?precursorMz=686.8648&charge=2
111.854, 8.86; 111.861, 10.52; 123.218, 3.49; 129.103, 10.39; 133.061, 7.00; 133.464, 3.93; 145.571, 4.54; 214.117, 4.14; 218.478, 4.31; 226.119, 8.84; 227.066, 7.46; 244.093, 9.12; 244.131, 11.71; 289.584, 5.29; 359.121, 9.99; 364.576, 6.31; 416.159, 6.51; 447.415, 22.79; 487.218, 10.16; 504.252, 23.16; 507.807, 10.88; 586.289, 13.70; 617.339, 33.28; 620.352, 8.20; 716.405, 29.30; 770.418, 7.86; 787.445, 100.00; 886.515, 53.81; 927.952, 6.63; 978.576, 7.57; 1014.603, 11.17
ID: DQDKVAVLSQNR
Posterior probability: 99%
PTMs: none
Chemical formula: C56H97N19O21
Mass error: +3.2 ppm
Backbone bonds with an ion: 7 of 11
Protein's organism: Homo sapiens
Observed mass: 1371.715 Da
Residues the ladder does not order: D1-Q2, S9-R12
Explained peaks: 787.445: y7 | 886.515: y8 | 617.339: y5 | 716.405: y6 | 504.252: y4 | 586.289: b5 | 244.131: internal DK | 1014.603: y9 | 507.807: y9(2+) | 487.218: b4 | 359.121: b3 | 244.093: b2 | 620.352: y11-H2O(2+) | 770.418: y7-NH3 | 227.066: b2-NH3

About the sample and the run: Source organism: Homo sapiens. These are HCD spectra.